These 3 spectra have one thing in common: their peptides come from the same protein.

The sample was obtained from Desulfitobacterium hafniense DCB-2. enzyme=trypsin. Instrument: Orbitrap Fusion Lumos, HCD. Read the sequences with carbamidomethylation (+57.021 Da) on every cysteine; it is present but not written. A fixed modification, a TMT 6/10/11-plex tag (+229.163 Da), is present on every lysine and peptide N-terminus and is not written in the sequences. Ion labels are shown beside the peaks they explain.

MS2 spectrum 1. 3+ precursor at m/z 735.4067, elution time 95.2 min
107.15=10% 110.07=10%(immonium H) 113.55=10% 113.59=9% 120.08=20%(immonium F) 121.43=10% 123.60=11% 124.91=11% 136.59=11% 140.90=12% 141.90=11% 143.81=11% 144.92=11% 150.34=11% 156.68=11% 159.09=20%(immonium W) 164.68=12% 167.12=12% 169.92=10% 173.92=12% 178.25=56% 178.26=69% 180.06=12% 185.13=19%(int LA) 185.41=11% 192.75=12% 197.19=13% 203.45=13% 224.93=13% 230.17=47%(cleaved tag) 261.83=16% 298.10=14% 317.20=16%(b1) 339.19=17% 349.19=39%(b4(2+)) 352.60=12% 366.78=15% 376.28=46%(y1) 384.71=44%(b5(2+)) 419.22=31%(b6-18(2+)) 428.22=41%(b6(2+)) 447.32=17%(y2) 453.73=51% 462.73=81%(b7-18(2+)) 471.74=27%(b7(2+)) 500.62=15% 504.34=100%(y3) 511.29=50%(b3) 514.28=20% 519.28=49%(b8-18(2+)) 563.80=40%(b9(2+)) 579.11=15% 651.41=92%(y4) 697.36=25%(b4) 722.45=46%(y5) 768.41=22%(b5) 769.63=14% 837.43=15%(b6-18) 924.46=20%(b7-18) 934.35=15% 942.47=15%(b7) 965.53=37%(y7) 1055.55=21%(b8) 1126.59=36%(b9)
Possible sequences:
1) SHGWASSLALDQAFGAK, secure

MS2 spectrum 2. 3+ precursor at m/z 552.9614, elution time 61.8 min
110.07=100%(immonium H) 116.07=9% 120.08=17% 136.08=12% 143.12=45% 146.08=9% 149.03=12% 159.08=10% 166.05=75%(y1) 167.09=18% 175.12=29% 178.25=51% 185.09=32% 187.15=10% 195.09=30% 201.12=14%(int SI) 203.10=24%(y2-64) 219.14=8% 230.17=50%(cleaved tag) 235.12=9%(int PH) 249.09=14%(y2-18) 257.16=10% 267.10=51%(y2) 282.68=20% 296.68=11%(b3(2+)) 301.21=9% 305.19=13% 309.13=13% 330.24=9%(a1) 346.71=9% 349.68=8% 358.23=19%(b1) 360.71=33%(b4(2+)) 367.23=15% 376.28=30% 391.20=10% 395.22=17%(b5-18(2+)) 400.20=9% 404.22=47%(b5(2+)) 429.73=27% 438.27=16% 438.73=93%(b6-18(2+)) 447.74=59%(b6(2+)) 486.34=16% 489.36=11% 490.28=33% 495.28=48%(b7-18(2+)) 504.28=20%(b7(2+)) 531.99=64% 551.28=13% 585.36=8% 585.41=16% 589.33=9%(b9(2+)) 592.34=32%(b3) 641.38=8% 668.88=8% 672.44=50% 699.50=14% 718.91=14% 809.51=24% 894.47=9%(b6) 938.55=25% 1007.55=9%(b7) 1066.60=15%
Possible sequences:
1) QPHQSSIVAGGVTM[Oxidation], secure

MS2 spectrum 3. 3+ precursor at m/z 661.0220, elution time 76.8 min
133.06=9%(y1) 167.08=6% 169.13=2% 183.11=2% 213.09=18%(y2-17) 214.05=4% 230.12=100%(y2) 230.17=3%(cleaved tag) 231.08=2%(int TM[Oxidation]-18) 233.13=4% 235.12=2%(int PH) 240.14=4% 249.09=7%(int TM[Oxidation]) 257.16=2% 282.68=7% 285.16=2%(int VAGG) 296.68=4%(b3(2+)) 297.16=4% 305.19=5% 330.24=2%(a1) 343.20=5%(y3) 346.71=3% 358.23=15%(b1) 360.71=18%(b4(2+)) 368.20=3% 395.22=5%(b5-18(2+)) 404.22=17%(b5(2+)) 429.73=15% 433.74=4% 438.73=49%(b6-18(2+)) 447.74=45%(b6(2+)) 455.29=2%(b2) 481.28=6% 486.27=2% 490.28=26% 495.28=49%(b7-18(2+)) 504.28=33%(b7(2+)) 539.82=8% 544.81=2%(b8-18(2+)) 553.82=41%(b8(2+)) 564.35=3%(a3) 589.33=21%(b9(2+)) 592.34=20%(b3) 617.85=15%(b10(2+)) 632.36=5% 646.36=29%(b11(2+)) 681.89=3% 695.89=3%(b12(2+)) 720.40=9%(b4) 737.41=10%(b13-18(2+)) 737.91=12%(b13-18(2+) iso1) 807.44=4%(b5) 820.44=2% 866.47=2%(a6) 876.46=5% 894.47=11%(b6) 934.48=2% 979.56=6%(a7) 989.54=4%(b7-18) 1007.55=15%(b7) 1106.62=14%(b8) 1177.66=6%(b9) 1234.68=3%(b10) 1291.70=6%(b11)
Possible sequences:
1) QPHQSSIVAGGVTM[Oxidation]LPN, secure

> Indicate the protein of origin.
Hydrogen:quinone oxidoreductase (Dhaf_2742, B8FWF6).

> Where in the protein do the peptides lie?
SHGWASSLALDQAFGAK (66-82), QPHQSSIVAGGVTM (195-208), QPHQSSIVAGGVTMLPN (195-211).

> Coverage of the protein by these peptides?
The peptides include 34 of the 518 residues of the protein (7%).